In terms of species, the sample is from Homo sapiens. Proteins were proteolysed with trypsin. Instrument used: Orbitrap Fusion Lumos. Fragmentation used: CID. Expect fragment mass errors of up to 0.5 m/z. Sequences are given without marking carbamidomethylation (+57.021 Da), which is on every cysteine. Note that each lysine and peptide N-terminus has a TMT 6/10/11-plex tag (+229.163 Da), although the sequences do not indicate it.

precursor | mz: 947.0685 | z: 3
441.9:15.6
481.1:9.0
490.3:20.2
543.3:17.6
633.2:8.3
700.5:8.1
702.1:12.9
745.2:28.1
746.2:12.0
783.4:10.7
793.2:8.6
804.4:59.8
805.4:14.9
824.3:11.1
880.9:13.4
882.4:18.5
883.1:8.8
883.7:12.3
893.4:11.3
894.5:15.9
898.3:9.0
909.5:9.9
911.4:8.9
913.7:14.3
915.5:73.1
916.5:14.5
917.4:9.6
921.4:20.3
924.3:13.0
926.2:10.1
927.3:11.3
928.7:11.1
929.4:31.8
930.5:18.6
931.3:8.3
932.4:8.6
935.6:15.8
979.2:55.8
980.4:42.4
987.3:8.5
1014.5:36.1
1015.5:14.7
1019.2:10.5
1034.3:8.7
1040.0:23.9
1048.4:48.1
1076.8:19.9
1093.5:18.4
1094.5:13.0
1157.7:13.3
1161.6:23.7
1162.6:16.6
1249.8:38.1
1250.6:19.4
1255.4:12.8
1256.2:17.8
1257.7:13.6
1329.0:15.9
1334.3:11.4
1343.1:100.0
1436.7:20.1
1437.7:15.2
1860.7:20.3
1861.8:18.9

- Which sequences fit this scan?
  TPDTCPLFCDFYNPHGGCEWH
Confidence: very strong

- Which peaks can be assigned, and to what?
  441.9 y7^2 | 490.3 y8^2 | 543.3 b3 | 745.2 y6 | 746.2 y6 M+1 | 783.4 b11-H2O^2 | 804.4 b5 | 805.4 b5 M+1 | 882.4 y7 | 913.7 y14^2 | 979.2 y8 or b14^2 | 1014.5 b7 | 1015.5 b7 M+1 | 1048.4 b15^2 | 1076.8 b16^2 | 1093.5 y9 | 1094.5 y9 M+1 | 1161.6 b8 | 1162.6 b8 M+1 | 1249.8 b19^2 | 1255.4 y20^2 | 1436.7 b10 | 1437.7 b10 M+1 | 1860.7 b13 | 1861.8 b13 M+1

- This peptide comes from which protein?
  Mucin-5B (MUC5B, Q9HC84), residues 1147 to 1167.

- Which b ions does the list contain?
  b3, b5, b7, b8, b10, b13, b15, b16 and b19.

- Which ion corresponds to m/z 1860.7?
  The ion at m/z 1860.7 is b13, corresponding to the first 13 residues (TPDTCPLFCDFYN), charge 1+.